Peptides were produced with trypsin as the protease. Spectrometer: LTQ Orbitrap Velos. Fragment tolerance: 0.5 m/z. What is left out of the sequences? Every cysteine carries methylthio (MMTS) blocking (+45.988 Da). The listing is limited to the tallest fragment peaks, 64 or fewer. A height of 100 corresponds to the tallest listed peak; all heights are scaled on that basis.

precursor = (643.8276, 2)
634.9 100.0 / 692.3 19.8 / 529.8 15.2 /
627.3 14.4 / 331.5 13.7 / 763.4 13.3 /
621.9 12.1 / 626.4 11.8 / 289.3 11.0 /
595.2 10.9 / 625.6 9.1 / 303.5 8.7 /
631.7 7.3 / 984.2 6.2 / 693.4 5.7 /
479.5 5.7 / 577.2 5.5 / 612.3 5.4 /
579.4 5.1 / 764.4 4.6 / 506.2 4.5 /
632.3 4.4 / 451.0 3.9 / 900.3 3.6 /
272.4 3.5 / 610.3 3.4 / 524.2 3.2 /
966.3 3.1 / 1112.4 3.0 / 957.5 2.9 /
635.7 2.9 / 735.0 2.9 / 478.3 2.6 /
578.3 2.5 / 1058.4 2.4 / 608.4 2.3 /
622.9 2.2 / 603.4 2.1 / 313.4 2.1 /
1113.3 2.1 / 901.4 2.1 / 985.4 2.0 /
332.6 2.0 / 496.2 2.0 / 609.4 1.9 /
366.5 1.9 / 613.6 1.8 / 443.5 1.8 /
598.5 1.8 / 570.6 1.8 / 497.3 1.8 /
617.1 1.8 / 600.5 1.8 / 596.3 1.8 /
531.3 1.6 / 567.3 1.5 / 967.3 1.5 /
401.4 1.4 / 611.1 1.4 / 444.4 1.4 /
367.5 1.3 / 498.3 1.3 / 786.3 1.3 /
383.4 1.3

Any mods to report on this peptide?
No, none to report.

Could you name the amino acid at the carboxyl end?
R, arginine.

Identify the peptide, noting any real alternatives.
EVTGHAPYEKR [confident, 99%]

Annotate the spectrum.
763.4 = y(6), 900.3 = y(7) +H, 957.5 = y(8) +G, 529.8 = y(9)++ +T, 579.4 = y(10)++ +V, 524.2 = b(5), 1112.4 = b(10), 506.2 = b(5)-H2O, 289.3 = b(6)-H2O++, 595.2 = y(4) or b(6), 692.3 = y(5) or b(7), 634.9 = precursor-H2O++, 764.4 = y(6) isotope, 901.4 = y(7) isotope, 1113.3 = b(10) isotope